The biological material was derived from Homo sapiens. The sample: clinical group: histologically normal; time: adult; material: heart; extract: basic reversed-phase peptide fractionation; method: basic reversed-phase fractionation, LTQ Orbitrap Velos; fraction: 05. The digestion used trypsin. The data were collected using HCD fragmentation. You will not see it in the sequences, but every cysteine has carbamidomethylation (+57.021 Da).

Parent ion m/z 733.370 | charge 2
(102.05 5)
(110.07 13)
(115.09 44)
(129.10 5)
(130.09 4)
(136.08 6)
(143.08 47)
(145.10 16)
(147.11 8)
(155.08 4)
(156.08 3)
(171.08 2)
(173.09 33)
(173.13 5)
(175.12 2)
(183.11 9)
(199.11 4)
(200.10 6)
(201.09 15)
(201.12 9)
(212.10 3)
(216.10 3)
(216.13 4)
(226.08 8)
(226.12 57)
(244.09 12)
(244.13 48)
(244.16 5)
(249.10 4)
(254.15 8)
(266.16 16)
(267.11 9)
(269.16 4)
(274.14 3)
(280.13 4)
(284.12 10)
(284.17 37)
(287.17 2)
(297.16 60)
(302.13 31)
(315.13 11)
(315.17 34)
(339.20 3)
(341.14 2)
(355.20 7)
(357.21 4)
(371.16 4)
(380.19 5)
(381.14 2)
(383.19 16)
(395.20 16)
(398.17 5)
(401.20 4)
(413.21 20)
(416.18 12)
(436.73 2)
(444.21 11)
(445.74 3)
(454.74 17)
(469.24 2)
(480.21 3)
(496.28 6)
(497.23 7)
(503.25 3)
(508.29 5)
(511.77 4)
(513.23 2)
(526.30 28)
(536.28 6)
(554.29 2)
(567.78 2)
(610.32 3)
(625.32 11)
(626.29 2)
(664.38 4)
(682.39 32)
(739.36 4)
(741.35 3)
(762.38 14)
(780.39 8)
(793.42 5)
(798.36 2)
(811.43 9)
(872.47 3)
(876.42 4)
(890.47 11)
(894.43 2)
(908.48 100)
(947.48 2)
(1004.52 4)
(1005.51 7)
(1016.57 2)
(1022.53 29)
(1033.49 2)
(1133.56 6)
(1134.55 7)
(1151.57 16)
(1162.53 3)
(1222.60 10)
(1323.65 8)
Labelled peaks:
m/z 147.11: y1 +K
m/z 284.17: y2 +H
m/z 413.21: y3 +E
m/z 526.30: y4 +I
m/z 682.39: y6 +GV
m/z 811.43: y7 +E
m/z 908.48: y8 +P
m/z 454.74: y8++
m/z 1022.53: y9 +N
m/z 511.77: y9++
m/z 1151.57: y10 +E
m/z 1222.60: y11 +A
m/z 1323.65: y12 +T
m/z 143.08: b1 +(carb)-V
m/z 244.13: b2 +T
m/z 315.17: b3 +A
m/z 444.21: b4 +E
m/z 129.10: y1-H2O
m/z 130.09: y1-NH3
m/z 266.16: y2-H2O
m/z 395.20: y3-H2O
m/z 508.29: y4-H2O
m/z 664.38: y6-H2O
m/z 793.42: y7-H2O
m/z 890.47: y8-H2O
m/z 445.74: y8-H2O++
m/z 1004.52: y9-H2O
m/z 1005.51: y9-NH3
m/z 503.25: y9-NH3++
m/z 1133.56: y10-H2O
m/z 1134.55: y10-NH3
m/z 567.78: y10-NH3++
m/z 226.12: b2-H2O
m/z 297.16: b3-H2O
m/z 115.09: a1
m/z 216.13: a2
m/z 287.17: a3
m/z 145.10: internal-TA-CO
m/z 155.08: internal-TA-H2O
m/z 173.09: internal-TA
m/z 201.09: internal-AE
m/z 212.10: internal-NP
m/z 216.10: internal-EN-CO
m/z 226.08: internal-EN-H2O
m/z 244.09: internal-EN
m/z 249.10: internal-EH-H2O
m/z 267.11: internal-EH
m/z 284.12: internal-PEG
m/z 302.13: internal-TAE
m/z 315.13: internal-AEN
m/z 341.14: internal-ENP
m/z 380.19: internal-IEH
m/z 383.19: internal-PEGV
m/z 398.17: internal-NPEG
m/z 416.18: internal-TAEN
m/z 496.28: internal-PEGVI
m/z 625.32: internal-PEGVIE
m/z 102.05: immonium E
m/z 110.07: immonium H
Sequence: (carb)-VTAENPEGVIEHK [high]
Modified residues: carbamylation on the N-terminus
Matched intensity: 85%
Protein: Titin (TTN, Q8WZ42)
Observed mass: 1464.725 Da
Order not fixed by the main ion series: G8-V9